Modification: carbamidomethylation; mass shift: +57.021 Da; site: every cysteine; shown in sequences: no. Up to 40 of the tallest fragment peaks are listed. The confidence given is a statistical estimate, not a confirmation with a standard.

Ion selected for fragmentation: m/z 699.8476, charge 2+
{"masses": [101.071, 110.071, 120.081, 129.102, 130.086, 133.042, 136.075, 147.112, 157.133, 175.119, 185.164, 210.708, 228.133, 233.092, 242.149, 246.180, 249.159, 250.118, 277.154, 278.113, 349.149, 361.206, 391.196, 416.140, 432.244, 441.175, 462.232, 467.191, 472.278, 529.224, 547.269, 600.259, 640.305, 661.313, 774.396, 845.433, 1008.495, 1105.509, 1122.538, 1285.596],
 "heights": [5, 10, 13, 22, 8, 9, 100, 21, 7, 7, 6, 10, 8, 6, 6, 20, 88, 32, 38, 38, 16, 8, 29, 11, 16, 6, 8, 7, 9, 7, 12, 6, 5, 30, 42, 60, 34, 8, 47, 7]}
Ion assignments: 147.112 is y1 +K, 246.180 is y2 +V, 361.206 is y3 +D, 432.244 is y4 +A, 547.269 is y5 +D, 661.313 is y6 +N, 774.396 is y7 +L, 845.433 is y8 +A, 1008.495 is y9 +Y, 1122.538 is y10 +N, 1285.596 is y11 +Y, 277.154 is b2 +LY, 391.196 is b3 +N, 129.102 is y1-H2O, 130.086 is y1-NH3, 1105.509 is y10-NH3, 249.159 is a2, 228.133 is int LN, 250.118 is int YN-CO, 278.113 is int YN, 349.149 is int NYA, 416.140 is int NDAD, 441.175 is int YNY, 462.232 is int NYAL, 136.075 is Y immonium
Leading candidate: LYNYALNDADVK
Confidence: 0.99
Close rivals: nothing close
Modified residues: none; Calculated mass: 1397.6827 Da; Cleavages seen: 11 of 11; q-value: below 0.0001; Protein: Uncharacterized protein LOC116307243 (LOC116307243, A0A6P8J8A0); Precursor neutral mass: 1397.681 Da

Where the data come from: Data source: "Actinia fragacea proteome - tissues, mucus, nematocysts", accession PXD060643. This sample is of Actinia fragacea origin. The sample: material: nematocysts; extract: SDT buffer protein extract, trypsin digest. Digest: trypsin. Recorded on Q Exactive HF.